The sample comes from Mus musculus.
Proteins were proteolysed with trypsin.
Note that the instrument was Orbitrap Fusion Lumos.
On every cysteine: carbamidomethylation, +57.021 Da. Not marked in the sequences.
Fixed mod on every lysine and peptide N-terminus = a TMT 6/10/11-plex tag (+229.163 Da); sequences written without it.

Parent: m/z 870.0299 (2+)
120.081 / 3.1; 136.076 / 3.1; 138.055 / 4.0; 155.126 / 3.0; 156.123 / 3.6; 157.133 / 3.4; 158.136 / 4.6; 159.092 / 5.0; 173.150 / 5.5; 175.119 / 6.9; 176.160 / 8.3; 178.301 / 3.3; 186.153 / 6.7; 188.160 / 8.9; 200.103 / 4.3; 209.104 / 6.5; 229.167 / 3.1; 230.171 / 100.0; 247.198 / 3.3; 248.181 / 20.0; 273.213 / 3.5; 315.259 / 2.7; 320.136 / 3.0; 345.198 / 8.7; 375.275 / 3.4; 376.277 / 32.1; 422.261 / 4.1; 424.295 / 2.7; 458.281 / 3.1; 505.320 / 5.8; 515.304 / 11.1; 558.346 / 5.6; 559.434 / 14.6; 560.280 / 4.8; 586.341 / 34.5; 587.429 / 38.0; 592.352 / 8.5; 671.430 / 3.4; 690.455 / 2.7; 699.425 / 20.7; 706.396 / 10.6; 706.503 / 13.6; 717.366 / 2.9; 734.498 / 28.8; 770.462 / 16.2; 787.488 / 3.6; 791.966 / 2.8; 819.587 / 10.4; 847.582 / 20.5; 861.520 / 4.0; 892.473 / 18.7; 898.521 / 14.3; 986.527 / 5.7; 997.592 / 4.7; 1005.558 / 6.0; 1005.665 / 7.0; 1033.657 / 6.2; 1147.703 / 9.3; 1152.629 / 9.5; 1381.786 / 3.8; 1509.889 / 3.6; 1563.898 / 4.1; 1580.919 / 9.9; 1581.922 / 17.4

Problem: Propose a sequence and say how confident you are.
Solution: KFIWNSEK
ID confidence: high

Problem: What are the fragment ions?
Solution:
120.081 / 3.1 Imm-F; 136.076 / 3.1 none; 138.055 / 4.0 none; 155.126 / 3.0 none; 156.123 / 3.6 none; 157.133 / 3.4 none; 158.136 / 4.6 none; 159.092 / 5.0 Imm-W; 173.150 / 5.5 none; 175.119 / 6.9 none; 176.160 / 8.3 none; 178.301 / 3.3 none; 186.153 / 6.7 none; 188.160 / 8.9 none; 200.103 / 4.3 none; 209.104 / 6.5 none; 229.167 / 3.1 none; 230.171 / 100.0 whole tag; 247.198 / 3.3 none; 248.181 / 20.0 none; 273.213 / 3.5 none; 315.259 / 2.7 none; 320.136 / 3.0 none; 345.198 / 8.7 none; 375.275 / 3.4 none; 376.277 / 32.1 y1; 422.261 / 4.1 none; 424.295 / 2.7 none; 458.281 / 3.1 none; 505.320 / 5.8 y2; 515.304 / 11.1 none; 558.346 / 5.6 none; 559.434 / 14.6 a1; 560.280 / 4.8 none; 586.341 / 34.5 none; 587.429 / 38.0 b1; 592.352 / 8.5 y3; 671.430 / 3.4 none; 690.455 / 2.7 none; 699.425 / 20.7 none; 706.396 / 10.6 y4; 706.503 / 13.6 a2; 717.366 / 2.9 none; 734.498 / 28.8 b2; 770.462 / 16.2 none; 787.488 / 3.6 none; 791.966 / 2.8 none; 819.587 / 10.4 a3; 847.582 / 20.5 b3; 861.520 / 4.0 parent-NH3²⁺; 892.473 / 18.7 y5; 898.521 / 14.3 none; 986.527 / 5.7 none; 997.592 / 4.7 none; 1005.558 / 6.0 y6; 1005.665 / 7.0 a4; 1033.657 / 6.2 b4; 1147.703 / 9.3 b5; 1152.629 / 9.5 y7; 1381.786 / 3.8 none; 1509.889 / 3.6 none; 1563.898 / 4.1 none; 1580.919 / 9.9 none; 1581.922 / 17.4 none